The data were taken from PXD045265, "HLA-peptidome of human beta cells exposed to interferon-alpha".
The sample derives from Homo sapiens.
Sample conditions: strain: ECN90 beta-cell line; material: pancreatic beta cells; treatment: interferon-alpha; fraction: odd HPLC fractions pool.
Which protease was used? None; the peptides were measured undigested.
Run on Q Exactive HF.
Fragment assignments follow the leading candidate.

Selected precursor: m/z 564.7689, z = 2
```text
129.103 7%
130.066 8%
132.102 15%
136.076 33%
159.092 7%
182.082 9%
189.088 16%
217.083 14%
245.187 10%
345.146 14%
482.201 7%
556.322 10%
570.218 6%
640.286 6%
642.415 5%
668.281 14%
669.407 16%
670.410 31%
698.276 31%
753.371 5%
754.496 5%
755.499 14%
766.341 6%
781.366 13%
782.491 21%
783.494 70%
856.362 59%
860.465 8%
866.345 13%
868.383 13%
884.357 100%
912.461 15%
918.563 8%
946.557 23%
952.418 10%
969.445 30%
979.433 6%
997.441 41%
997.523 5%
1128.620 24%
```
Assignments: b7 = 884.357 | a7 = 856.362 | b8 = 997.441 | b6 = 698.276 | a8 = 969.445 | a2 = 189.088 | y1 = 132.102 | y7 = 912.461 | b2 = 217.083 | b7-H2O = 866.345 | y2 = 245.187 | internal SEHQ = 482.201 | immonium W = 159.092 | b5 = 570.218 | b8-H2O = 979.433
Peptide call: SESEHQWLL
ID confidence: very strong
Modified residues: none
Chemical formula: C50H73N13O17
Mass error: -1.3 ppm
Explained intensity: 49%
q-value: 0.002
Measured neutral mass: 1127.523 Da